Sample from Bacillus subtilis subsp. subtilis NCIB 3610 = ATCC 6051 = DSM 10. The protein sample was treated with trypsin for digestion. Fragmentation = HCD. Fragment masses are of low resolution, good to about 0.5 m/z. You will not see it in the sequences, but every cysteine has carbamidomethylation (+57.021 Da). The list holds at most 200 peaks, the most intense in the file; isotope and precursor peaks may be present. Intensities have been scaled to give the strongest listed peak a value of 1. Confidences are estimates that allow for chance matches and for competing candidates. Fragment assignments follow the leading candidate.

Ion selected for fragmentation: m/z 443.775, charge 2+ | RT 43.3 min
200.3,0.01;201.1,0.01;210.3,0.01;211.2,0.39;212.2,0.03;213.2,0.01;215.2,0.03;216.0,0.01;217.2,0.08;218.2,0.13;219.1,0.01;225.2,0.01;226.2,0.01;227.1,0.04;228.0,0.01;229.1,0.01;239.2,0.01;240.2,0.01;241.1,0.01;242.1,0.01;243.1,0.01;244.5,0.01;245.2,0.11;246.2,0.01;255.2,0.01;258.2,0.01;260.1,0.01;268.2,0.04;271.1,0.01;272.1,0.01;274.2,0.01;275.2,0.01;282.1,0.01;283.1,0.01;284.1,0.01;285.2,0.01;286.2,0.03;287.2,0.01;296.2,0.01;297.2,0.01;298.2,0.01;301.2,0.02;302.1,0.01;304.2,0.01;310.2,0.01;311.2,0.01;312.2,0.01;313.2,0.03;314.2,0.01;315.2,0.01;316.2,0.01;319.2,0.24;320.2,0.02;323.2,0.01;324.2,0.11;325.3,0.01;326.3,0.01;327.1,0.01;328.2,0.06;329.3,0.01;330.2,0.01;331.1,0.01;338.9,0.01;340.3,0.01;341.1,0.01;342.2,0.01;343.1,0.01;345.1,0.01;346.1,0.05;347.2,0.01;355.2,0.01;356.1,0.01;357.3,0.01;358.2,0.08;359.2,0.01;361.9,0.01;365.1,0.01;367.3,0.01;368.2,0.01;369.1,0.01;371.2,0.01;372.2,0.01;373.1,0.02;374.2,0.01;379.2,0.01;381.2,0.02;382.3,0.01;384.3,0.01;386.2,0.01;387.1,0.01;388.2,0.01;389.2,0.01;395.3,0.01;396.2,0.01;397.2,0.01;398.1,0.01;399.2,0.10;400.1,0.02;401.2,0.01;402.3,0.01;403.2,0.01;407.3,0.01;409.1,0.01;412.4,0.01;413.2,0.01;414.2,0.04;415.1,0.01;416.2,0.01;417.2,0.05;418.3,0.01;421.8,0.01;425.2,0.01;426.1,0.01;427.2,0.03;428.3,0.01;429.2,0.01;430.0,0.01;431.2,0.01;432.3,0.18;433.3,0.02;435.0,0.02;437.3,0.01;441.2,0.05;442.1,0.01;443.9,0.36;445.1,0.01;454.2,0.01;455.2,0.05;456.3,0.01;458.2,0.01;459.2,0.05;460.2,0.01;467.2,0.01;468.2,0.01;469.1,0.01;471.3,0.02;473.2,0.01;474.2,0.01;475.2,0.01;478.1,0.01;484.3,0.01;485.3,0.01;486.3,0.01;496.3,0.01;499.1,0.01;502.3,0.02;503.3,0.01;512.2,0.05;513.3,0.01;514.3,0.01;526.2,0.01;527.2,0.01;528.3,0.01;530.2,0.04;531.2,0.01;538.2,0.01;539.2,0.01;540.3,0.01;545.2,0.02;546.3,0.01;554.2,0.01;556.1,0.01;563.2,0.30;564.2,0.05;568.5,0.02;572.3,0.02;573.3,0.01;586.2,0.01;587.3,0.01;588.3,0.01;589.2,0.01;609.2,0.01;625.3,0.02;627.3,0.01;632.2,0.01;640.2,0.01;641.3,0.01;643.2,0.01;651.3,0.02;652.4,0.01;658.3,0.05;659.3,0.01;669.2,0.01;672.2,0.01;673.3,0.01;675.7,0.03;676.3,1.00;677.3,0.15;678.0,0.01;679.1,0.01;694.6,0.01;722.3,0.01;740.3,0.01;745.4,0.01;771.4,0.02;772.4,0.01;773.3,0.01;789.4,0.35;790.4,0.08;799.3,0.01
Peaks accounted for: b2 = 211.2, y2 = 218.2, y3-H2O = 301.2, y3 = 319.2, b3 = 324.2, y4-H2O = 414.2, y4-H2O M+1 = 415.1, y4 = 432.3, y4 M+1 = 433.3, b4 = 455.2, b4 M+1 = 456.3, y5-H2O = 545.2, y5-H2O M+1 = 546.3, y5 = 563.2, y5 M+1 = 564.2, b5 = 568.5, y6-H2O = 658.3, y6-H2O M+1 = 659.3, y6 = 676.3, y6 M+1 = 677.3, y7 = 789.4, y7 M+1 = 790.4
Ranked matches:
#1 PIIMLTAK | uncertain, 50%
#2 PILMLTAK | uncertain, 50%
Precursor neutral mass: 885.535 Da